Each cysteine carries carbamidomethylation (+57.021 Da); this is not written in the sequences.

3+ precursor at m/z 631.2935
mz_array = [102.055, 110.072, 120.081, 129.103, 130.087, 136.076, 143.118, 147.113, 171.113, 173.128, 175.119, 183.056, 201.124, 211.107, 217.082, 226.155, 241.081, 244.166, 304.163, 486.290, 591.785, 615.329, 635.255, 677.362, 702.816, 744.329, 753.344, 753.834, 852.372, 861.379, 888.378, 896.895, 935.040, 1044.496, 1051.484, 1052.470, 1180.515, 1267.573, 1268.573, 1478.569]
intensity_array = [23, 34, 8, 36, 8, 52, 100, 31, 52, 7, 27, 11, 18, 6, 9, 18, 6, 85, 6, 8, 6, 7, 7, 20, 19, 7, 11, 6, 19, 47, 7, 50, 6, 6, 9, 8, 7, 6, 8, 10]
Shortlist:
1. VASETHSEGSEYEELPK (very high, 99%)
Mods: none
Theoretical neutral mass: 1890.8483 Da
Error: +5.5 ppm
Matched intensity: 81%
Bond coverage: 11 of 16
Neutral mass: 1890.859 Da
Explained peaks: 147.113 (y1); 244.166 (y2); 486.290 (y4); 615.329 (y5); 1051.484 (y9); 1180.515 (y10); 1267.573 (y11); 702.816 (y12++); 753.344 (y13++); 861.379 (y15++); 896.895 (y16++); 171.113 (b2); 129.103 (y1-H2O); 130.087 (y1-NH3); 226.155 (y2-H2O); 744.329 (y13-H2O++); 852.372 (y15-H2O++); 888.378 (y16-NH3++); 143.118 (a2); 217.082 (int SE); 102.055 (imm. E); 110.072 (imm. H); 136.076 (imm. Y); 1268.573 (y11 isotope)

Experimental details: Taxon: Homo sapiens. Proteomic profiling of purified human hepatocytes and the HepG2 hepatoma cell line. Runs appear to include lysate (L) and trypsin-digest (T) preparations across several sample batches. Recorded for this sample: method: Q Exactive, LC-MS/MS. The digest was prepared with trypsin. Fragmentation technique: HCD.